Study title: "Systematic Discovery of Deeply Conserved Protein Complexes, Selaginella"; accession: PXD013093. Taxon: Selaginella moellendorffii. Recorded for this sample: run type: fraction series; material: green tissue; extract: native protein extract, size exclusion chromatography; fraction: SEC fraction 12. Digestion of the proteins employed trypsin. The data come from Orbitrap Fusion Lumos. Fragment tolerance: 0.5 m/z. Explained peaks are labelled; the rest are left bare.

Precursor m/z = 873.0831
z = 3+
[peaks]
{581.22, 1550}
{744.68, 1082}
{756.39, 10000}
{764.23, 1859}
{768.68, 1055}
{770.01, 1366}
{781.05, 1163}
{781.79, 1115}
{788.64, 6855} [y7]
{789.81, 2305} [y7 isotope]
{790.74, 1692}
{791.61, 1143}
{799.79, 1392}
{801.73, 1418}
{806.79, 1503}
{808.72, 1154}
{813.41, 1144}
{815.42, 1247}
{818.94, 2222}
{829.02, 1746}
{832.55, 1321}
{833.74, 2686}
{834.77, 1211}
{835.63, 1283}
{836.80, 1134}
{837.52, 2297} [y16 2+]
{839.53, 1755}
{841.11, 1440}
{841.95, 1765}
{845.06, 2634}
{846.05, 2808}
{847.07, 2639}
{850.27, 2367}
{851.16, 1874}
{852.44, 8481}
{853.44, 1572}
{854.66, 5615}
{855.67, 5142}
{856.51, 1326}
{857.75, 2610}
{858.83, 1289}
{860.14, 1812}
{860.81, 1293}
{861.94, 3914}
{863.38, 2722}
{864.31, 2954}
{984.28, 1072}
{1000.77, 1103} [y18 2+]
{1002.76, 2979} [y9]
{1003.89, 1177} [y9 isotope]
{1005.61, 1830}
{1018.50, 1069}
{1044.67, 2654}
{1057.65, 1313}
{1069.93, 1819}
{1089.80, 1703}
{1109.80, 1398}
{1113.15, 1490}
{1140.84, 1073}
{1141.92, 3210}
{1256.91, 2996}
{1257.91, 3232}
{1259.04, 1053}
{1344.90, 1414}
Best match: DMM[Oxidation]HSYYIGEVDSATLPAKPTFK
Reliability: toss-up
Next best: DM[Oxidation]MHSYYIGEVDSATLPAKPTFK [long shot]